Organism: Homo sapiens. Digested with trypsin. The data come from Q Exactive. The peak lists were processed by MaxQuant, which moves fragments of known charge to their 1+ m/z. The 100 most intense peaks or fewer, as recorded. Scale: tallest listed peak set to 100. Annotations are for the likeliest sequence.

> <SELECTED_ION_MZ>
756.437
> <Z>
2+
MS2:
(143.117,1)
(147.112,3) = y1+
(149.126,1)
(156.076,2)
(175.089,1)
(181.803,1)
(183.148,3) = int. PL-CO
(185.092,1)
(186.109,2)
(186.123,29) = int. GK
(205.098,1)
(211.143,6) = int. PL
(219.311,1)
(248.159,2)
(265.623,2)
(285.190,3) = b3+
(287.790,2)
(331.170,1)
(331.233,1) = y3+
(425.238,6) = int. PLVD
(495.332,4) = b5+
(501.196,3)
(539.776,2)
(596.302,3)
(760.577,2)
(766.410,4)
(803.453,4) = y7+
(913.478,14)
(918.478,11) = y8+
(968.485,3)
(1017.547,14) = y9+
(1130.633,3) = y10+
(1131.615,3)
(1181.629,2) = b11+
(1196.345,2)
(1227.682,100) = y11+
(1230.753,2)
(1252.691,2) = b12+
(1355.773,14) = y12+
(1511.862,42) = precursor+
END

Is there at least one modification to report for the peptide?
No.

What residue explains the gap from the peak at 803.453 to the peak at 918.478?
Between the peaks lies a gap of 115.025, matching aspartate (D), for which the residue mass is 115.027.

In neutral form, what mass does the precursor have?
Evaluating 2 × (m/z − 1.00728) gives 1510.859 Da.

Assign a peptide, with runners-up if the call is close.
1. VGKPLVDIETEALK [0.99]

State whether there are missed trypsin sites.
No missed cleavages.

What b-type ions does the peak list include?
b3, b5, b11 and b12.

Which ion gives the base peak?
Ion: y11+. m/z: 1227.682. Corresponds to the last 11 residues (PLVDIETEALK), charge 1+.